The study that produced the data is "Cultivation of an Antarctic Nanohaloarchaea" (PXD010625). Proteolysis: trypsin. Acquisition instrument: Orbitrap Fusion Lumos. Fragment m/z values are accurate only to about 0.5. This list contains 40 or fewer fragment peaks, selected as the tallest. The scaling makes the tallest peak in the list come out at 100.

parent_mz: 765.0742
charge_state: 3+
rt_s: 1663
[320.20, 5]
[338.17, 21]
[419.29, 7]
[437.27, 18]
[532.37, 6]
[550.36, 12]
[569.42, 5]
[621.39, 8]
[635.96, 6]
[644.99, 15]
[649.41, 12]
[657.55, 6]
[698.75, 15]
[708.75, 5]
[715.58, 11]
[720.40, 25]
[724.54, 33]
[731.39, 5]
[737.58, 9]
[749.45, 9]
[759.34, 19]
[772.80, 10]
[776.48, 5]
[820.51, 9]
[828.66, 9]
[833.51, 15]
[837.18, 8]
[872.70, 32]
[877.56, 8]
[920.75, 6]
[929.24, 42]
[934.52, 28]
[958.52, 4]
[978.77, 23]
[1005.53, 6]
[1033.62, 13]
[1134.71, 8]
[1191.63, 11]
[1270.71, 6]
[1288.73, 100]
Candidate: EAHVIAQAGKPGTVTIATNMAGR, probability 99%
PTMs: none | Formula: C97H165N31O31S | Precursor error: -0.0 ppm | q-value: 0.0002
Fragment matches:
1288.73	y13
929.24	y19^2+
872.70	y18^2+
934.52	y9
720.40	y7
978.77	y20^2+
338.17	b3
759.34	parent-18^3+
437.27	b4
833.51	y8
644.99	y13^2+
698.75	y21^3+
1033.62	y10
550.36	b5
649.41	y6
1191.63	y12
772.80	y16^2+
737.58	y15^2+
749.45	b7
820.51	b8
837.18	y17^2+
877.56	b9
1134.71	y11
621.39	b6
419.29	b4-18
1005.53	b10
532.37	b5-18
1270.71	y13-18
635.96	y13-18^2+
320.20	b3-18
731.39	b7-18